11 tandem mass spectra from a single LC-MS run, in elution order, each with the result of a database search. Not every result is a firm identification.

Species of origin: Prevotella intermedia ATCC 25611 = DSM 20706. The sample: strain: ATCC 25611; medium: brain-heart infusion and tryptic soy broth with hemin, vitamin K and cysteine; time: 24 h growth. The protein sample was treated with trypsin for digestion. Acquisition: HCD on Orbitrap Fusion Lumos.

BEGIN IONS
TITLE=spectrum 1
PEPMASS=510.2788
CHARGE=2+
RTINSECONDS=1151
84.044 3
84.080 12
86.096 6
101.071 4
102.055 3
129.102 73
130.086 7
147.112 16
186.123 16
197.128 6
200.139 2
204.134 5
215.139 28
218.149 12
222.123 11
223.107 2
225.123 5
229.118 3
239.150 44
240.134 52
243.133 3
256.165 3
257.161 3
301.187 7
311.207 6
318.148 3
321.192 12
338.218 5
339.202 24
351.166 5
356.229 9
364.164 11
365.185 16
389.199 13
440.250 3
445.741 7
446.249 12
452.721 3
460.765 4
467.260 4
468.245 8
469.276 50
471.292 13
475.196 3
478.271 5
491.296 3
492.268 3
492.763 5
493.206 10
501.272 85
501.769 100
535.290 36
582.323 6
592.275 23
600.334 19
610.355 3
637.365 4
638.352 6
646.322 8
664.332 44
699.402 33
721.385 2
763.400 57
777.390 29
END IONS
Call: QKVEGIM[+15.9949]AK
Estimated probability: 99%
Modifications: oxidation on M7
Monoisotopic mass: 1018.5481 Da
Precursor error: -5.0 ppm
Marked peaks: 501.769 [parent-NH3(2+)], 501.272 [parent-H2O(2+)], 129.102 [y1-H2O], 763.400 [y7], 240.134 [b2-NH3], 239.150 [b2-H2O], 664.332 [y6], 535.290 [y5], 699.402 [y7-CH4SO], 339.202 [b3-NH3], 600.334 [y6-CH4SO], 365.185 [y3], 147.112 [y1], 471.292 [y5-CH4SO], 218.149 [y2], 446.249 [y8(2+)], 84.080 [K-NH3 immonium], 356.229 [b3], 468.245 [b4-NH3], 646.322 [y6-H2O], 130.086 [y1-NH3], 301.187 [y3-CH4SO], 638.352 [b6-NH3], 86.096 [L/I immonium], 338.218 [b3-H2O], 478.271 [y4], 467.260 [b4-H2O], 101.071 [a1], 637.365 [b6-H2O], 257.161 [b2], 318.148 [int. GIM[+15.9949]], 229.118 [int. VE], 102.055 [E immonium], 84.044 [E-H2O immonium], 200.139 [y2-H2O]
Probably co-isolated: ELGKVEC[+57.0215]GK (2+), giving 204.134 [y2], 243.133 [b2], 364.164 [y3], 493.206 [y4], 592.275 [y5], 777.390 [y7]

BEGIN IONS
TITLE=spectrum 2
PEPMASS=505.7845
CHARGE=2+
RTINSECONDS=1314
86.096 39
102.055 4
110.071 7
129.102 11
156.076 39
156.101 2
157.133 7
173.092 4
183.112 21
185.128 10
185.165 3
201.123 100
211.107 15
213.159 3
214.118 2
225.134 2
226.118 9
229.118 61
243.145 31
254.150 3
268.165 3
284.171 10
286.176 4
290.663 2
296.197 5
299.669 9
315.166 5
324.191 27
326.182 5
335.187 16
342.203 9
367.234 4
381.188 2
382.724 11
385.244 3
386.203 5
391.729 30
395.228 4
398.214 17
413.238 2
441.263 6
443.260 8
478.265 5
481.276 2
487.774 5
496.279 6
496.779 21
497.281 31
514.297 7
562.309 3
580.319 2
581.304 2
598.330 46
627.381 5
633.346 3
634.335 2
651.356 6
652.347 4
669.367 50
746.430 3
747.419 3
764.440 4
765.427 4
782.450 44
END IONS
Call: EVLATVNKH
Estimated probability: 99%
Modifications: none
Monoisotopic mass: 1009.5556 Da
Precursor error: -1.2 ppm
Marked peaks: 201.123 [a2], 229.118 [b2], 669.367 [y6], 598.330 [y5], 782.450 [y7], 156.076 [y1], 86.096 [L/I immonium], 497.281 [y4], 243.145 [int. NK], 391.729 [y7(2+)], 324.191 [b3-H2O], 496.779 [parent-H2O(2+)], 398.214 [y3], 335.187 [y6(2+)], 211.107 [b2-H2O], 382.724 [y7-H2O(2+)], 284.171 [y2], 185.128 [int. LA], 342.203 [b3], 299.669 [y5(2+)], 443.260 [int. TVNK], 110.071 [H immonium], 157.133 [int. LA-CO], 441.263 [y8(2+)], 651.356 [y6-H2O], 496.279 [b5-H2O], 315.166 [int. TVN], 326.182 [y6-H2O(2+)], 386.203 [int. ATVN], 395.228 [b4-H2O], 286.176 [int. LAT], 102.055 [a1], 764.440 [y7-H2O], 173.092 [int. AT], 765.427 [y7-NH3], 185.165 [int. VL-CO], 268.165 [int. LAT-H2O], 385.244 [a4], 213.159 [int. VL], 290.663 [y5-H2O(2+)], 413.238 [b4], 580.319 [y5-H2O], 581.304 [y5-NH3], 214.118 [int. VN], 381.188 [y3-NH3]

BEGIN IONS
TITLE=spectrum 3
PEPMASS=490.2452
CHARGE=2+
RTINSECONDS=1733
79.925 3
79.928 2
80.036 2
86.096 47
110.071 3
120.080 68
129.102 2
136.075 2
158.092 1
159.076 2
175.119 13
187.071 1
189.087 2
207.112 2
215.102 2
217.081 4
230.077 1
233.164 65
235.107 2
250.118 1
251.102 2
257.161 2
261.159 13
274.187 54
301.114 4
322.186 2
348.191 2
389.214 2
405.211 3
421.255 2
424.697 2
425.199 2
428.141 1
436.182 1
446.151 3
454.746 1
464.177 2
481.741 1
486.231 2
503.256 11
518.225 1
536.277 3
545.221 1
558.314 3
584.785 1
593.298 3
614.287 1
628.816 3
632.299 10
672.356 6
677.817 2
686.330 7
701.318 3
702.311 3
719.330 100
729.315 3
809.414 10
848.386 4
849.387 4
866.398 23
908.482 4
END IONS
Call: LFSENDVR
Estimated probability: 99%
Modifications: none
Monoisotopic mass: 978.4771 Da
Precursor error: -1.2 ppm
Marked peaks: 719.330 [y6], 120.080 [F immonium], 233.164 [a2], 274.187 [y2], 86.096 [L/I immonium], 866.398 [y7], 261.159 [b2], 175.119 [y1], 503.256 [y4], 632.299 [y5], 849.387 [y7-H2O isotope], 848.386 [y7-H2O], 217.081 [int. SE], 446.151 [int. SEND], 702.311 [y6-NH3], 701.318 [y6-H2O], 207.112 [int. FS-CO], 189.087 [int. SE-CO], 389.214 [y3], 215.102 [int. DV], 235.107 [int. FS], 257.161 [y2-NH3], 486.231 [y4-NH3], 348.191 [b3], 424.697 [y7-H2O(2+)], 614.287 [y5-H2O], 158.092 [y1-NH3], 230.077 [int. ND]

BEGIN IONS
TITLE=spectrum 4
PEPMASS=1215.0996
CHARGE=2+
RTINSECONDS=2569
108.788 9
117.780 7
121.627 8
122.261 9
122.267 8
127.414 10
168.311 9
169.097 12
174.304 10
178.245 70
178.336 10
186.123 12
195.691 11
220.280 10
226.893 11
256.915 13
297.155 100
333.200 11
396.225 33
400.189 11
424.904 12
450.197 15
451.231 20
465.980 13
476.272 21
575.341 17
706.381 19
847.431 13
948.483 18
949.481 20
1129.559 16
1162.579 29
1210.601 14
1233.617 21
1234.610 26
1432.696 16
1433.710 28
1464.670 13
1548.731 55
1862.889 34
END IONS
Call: TAPAQVSNIDAQADVNGAMVDTIK
Estimated probability: 90%
Modifications: none
Monoisotopic mass: 2428.1904 Da
Precursor error: -2.4 ppm
Marked peaks: 297.155 [int. PAQ], 396.225 [int. PAQV], 1162.579 [y11], 1234.610 [y12 isotope], 476.272 [y4], 1233.617 [y12], 949.481 [y9 isotope], 451.231 [b5-H2O], 706.381 [y6], 948.483 [y9], 575.341 [y5]

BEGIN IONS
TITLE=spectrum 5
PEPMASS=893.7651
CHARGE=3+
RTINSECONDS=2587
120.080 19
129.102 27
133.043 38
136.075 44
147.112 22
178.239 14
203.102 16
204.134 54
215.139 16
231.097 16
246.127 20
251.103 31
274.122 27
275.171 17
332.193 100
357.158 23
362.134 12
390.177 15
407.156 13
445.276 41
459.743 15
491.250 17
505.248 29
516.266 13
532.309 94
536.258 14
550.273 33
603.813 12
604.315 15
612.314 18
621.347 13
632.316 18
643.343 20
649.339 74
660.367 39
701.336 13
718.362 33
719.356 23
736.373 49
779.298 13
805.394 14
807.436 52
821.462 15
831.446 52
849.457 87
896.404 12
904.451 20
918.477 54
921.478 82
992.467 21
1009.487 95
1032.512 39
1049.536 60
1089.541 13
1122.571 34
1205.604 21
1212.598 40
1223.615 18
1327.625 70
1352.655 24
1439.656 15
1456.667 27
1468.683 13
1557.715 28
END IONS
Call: LGQHNVSLC[+57.0215]ITEDYQNFQSLGAGK
Estimated probability: 95%
Modifications: carbamidomethylation on C9
Monoisotopic mass: 2678.2759 Da
Precursor error: -0.9 ppm
Marked peaks: 332.193 [y4], 1009.487 [b9], 532.309 [y6], 849.457 [b8], 921.478 [y9], 649.339 [b6], 1327.625 [y12], 1049.536 [y10], 204.134 [y2], 831.446 [b8-H2O], 807.436 [y8], 736.373 [b7], 136.075 [Y immonium], 445.276 [y5], 1212.598 [y11], 1032.512 [y10-NH3], 660.367 [y7], 133.043 [C(cam) immonium], 1122.571 [b10], 718.362 [b7-H2O], 550.273 [b5], 505.248 [b9(2+)], 1557.715 [y14], 129.102 [y1-H2O], 1456.667 [y13], 274.122 [int. LC[+57.0215]], 1352.655 [b12], 147.112 [y1], 1205.604 [b11-H2O], 992.467 [b9-NH3], 643.343 [y7-NH3], 904.451 [y9-NH3], 246.127 [int. LC[+57.0215]-CO], 120.080 [F immonium], 632.316 [b6-NH3], 1223.615 [b11], 612.314 [b11(2+)], 275.171 [y3], 231.097 [int. TE], 203.102 [int. TE-CO], 215.139 [int. IT], 821.462 [a8], 390.177 [int. QNF], 407.156 [int. DYQ], 516.266 [y10-H2O(2+)], 621.347 [a6]

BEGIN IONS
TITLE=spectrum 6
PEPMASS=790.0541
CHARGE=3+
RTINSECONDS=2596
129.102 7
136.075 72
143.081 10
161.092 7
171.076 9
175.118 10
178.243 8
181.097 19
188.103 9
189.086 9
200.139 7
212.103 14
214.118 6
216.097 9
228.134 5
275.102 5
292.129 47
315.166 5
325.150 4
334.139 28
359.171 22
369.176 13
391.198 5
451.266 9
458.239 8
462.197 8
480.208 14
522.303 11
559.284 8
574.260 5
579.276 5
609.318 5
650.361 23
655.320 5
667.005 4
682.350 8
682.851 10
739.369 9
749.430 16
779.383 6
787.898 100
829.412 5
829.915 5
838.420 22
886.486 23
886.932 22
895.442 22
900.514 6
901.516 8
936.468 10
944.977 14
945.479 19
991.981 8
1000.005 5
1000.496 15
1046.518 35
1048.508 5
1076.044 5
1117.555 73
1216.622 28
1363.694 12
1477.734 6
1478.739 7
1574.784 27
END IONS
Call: STYQVNTPNFVAC[+57.0215]HVQAYLR
Estimated probability: 99%
Modifications: carbamidomethylation on C13
Monoisotopic mass: 2367.1430 Da
Precursor error: -1.1 ppm
Marked peaks: 787.898 [y13(2+)], 1117.555 [y9], 136.075 [Y immonium], 292.129 [int. YQ], 1046.518 [y8], 334.139 [b3-H2O], 1216.622 [y10], 1574.784 [y13], 650.361 [y5], 886.486 [y7], 886.932 [y15-NH3(2+)], 359.171 [int. PNF], 895.442 [y15(2+)], 838.420 [y14(2+)], 945.479 [y16(2+) isotope], 749.430 [y6], 1000.496 [y17-NH3(2+)], 480.208 [b4], 212.103 [int. PN], 944.977 [y16(2+)], 1363.694 [y11], 522.303 [y4], 936.468 [y16-NH3(2+)], 175.118 [y1], 682.851 [y11(2+) isotope], 189.086 [b2], 739.369 [y12(2+)], 188.103 [int. NT-CO], 216.097 [int. NT], 451.266 [y3], 171.076 [b2-H2O], 682.350 [y11(2+)], 559.284 [y9(2+)], 458.239 [int. PNFV], 462.197 [b4-H2O], 200.139 [int. QV-CO], 161.092 [a2], 1478.739 [y12 isotope], 1477.734 [y12], 779.383 [y13-NH3(2+)], 214.118 [int. VN], 228.134 [int. QV], 829.915 [y14-NH3(2+)], 1000.005 [y17-H2O(2+)], 579.276 [b5], 315.166 [int. VNT], 391.198 [int. YQV], 829.412 [y14-H2O(2+)]

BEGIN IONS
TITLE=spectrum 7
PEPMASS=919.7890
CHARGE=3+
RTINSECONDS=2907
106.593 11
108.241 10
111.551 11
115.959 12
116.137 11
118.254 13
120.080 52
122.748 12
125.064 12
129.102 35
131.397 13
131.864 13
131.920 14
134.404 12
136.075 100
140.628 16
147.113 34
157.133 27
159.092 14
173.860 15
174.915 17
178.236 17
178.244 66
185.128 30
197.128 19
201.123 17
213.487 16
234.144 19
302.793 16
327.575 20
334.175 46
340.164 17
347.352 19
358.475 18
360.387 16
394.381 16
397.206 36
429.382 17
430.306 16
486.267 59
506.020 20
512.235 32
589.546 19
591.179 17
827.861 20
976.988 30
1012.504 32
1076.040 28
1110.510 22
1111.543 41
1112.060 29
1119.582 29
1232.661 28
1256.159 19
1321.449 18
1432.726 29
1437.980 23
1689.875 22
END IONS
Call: GLYMAAGAAFDSGIEAIKYDNLPNQK
Estimated probability: 90%
Modifications: none
Monoisotopic mass: 2756.3480 Da
Precursor error: -1.0 ppm
Marked peaks: 136.075 [Y immonium], 486.267 [y4], 120.080 [F immonium], 334.175 [b3], 129.102 [y1-H2O], 147.113 [y1], 1119.582 [y9], 1076.040 [y20(2+)], 1232.661 [y10], 1689.875 [y15], 340.164 [int. PNQ]

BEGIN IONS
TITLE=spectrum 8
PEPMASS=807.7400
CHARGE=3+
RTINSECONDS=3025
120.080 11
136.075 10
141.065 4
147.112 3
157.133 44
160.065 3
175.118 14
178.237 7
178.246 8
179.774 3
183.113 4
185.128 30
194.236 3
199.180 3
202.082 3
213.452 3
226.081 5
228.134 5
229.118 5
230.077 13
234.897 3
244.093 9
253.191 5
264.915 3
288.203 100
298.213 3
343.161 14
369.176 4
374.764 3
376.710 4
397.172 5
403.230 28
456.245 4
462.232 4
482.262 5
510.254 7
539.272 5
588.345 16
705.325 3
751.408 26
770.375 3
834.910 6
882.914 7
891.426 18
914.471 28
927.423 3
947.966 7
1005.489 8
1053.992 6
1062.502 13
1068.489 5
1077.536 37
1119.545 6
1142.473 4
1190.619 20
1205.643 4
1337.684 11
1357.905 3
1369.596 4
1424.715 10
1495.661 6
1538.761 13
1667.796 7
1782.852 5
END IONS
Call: ALIDNLNENSFLYYYGKDLR
Estimated probability: 99%
Modifications: none
Monoisotopic mass: 2420.2012 Da
Precursor error: -1.3 ppm
Marked peaks: 288.203 [y2], 157.133 [a2], 1077.536 [y8], 185.128 [b2], 914.471 [y7], 403.230 [y3], 751.408 [y6], 1190.619 [y9], 891.426 [y14(2+)], 588.345 [y5], 343.161 [int. IDN], 175.118 [y1], 1062.502 [y17(2+)], 1538.761 [y12], 230.077 [int. DN], 120.080 [F immonium], 1337.684 [y10], 136.075 [Y immonium], 1424.715 [y11], 244.093 [int. NE], 510.254 [b5-NH3], 882.914 [y14-NH3(2+)], 947.966 [y15(2+)], 1667.796 [y13], 1053.992 [y17-NH3(2+)], 226.081 [int. NE-H2O], 228.134 [int. NL], 229.118 [int. ID], 539.272 [y8(2+)], 456.245 [int. LIDN], 462.232 [int. NSFL], 202.082 [int. NS], 298.213 [b3]

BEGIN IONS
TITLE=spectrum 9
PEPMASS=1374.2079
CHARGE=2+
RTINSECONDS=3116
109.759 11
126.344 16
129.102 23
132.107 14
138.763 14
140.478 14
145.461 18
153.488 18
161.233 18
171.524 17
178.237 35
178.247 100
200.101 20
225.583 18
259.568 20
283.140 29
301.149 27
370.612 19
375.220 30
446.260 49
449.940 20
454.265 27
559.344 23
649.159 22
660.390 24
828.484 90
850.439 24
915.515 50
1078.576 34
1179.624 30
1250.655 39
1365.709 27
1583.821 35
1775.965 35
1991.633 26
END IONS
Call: AQTVSSADKLYSFVATYSPATLALDK
Estimated probability: 90%
Modifications: none
Monoisotopic mass: 2746.4065 Da
Precursor error: -1.9 ppm
Marked peaks: 828.484 [y8], 915.515 [y9], 446.260 [y4], 1250.655 [y12], 1583.821 [y15], 1078.576 [y10], 375.220 [y3], 1179.624 [y11], 283.140 [b3-H2O], 301.149 [b3], 1365.709 [parent-NH3(2+)], 454.265 [int. PATLA], 660.390 [y6], 559.344 [y5], 129.102 [y1-H2O], 200.101 [b2]

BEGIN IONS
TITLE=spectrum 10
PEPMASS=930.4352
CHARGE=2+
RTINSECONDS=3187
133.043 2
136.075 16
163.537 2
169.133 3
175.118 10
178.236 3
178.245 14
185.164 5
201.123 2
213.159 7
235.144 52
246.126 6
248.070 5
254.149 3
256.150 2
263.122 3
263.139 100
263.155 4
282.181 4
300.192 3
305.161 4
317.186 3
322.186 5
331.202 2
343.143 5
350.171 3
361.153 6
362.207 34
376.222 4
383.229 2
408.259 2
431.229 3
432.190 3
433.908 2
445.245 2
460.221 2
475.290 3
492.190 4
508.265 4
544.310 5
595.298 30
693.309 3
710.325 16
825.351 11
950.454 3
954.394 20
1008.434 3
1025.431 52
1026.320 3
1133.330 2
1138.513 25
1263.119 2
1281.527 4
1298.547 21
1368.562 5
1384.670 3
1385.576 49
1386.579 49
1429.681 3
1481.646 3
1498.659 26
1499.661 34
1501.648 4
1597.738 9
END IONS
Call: VYVLSC[+57.0215]IAEDDSWFR
Estimated probability: 99%
Modifications: carbamidomethylation on C6
Monoisotopic mass: 1858.8560 Da
Precursor error: -0.1 ppm
Marked peaks: 263.139 [b2], 235.144 [a2], 1025.431 [y8], 1386.579 [y11 isotope], 1385.576 [y11], 362.207 [b3], 1499.661 [y12 isotope], 595.298 [y4], 1498.659 [y12], 1138.513 [y9], 1298.547 [y10], 954.394 [y7], 136.075 [Y immonium], 710.325 [y5], 825.351 [y6], 175.118 [y1], 1597.738 [y13], 213.159 [int. VL], 361.153 [int. LSC[+57.0215]], 322.186 [y2], 1368.562 [y11-NH3], 343.143 [int. LSC[+57.0215]-H2O], 185.164 [int. VL-CO], 248.070 [int. SC[+57.0215]], 544.310 [b5-H2O], 282.181 [int. VLS-H2O], 376.222 [int. YVL], 508.265 [y3], 1281.527 [y10-NH3], 305.161 [y2-NH3], 300.192 [int. VLS], 475.290 [b4], 432.190 [int. SC[+57.0215]IA], 1481.646 [y12-NH3], 460.221 [int. VLSC[+57.0215]], 133.043 [C(cam) immonium], 201.123 [int. LS]

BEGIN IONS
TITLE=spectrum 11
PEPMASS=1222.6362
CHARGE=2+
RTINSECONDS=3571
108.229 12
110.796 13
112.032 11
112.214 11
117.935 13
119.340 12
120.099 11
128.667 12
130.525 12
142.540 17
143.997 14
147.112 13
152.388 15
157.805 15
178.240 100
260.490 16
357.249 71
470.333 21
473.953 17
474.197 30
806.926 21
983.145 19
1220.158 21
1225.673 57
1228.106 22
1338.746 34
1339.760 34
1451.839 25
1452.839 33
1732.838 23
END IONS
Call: LENPFDNYIIGLDEGAVNIPLK
Estimated probability: 45%
Lower-ranked matches: LENPFDNYILGLDEGAVNIPLK, probability 45%
These differ only by I and L, which have the same mass.
Marked peaks (best match): 357.249 [y3], 1225.673 [y12], 1339.760 [y13 isotope], 1338.746 [y13], 1452.839 [y14 isotope], 474.197 [int. NPFD], 1451.839 [y14], 470.333 [y4], 147.112 [y1]